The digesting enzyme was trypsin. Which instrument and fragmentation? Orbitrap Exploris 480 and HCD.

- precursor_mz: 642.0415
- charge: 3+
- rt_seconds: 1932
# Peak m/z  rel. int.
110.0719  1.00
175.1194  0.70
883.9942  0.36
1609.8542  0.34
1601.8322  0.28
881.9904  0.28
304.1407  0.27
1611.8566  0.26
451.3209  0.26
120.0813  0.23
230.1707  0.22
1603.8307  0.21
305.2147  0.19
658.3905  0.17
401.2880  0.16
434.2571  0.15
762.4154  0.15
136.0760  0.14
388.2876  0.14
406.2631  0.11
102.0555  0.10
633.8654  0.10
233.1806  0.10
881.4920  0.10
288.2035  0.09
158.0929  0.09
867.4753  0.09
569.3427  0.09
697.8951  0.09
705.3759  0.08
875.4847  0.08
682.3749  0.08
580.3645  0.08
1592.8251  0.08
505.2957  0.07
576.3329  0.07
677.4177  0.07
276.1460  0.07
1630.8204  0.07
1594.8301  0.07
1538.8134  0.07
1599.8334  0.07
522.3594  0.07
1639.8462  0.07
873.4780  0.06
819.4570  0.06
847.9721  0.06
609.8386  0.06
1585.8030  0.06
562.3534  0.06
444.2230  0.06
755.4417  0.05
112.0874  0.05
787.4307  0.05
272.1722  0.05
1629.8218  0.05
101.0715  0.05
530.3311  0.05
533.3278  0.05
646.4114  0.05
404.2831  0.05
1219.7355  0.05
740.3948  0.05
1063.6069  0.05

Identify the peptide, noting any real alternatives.
[+304.2071]-EAAEK[+304.2071]EQELLR, 99%

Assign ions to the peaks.
immonium Q	101.0715
immonium E	102.0555
immonium R-NH3	112.0874
y1-NH3	158.0929
y1	175.1194
y2	288.2035
cleaved tag	305.2147
y3	401.2880
a1	406.2631
b1	434.2571
b2	505.2957
y4	530.3311
b5++	569.3427
b3	576.3329
b6++	633.8654
y5	658.3905
b7++	697.8951
b4	705.3759
b8++	762.4154
y6	787.4307
int EK[+304.2071]EQ	819.4570
y7	1219.7355

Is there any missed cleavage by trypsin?
The chain stayed uncut after K5, which makes 1.

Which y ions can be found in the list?
y1, y2, y3, y4, y5, y6 and y7.

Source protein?
Guanylate-binding protein 7 (Gbp7, Q91Z40), residues 496 to 506.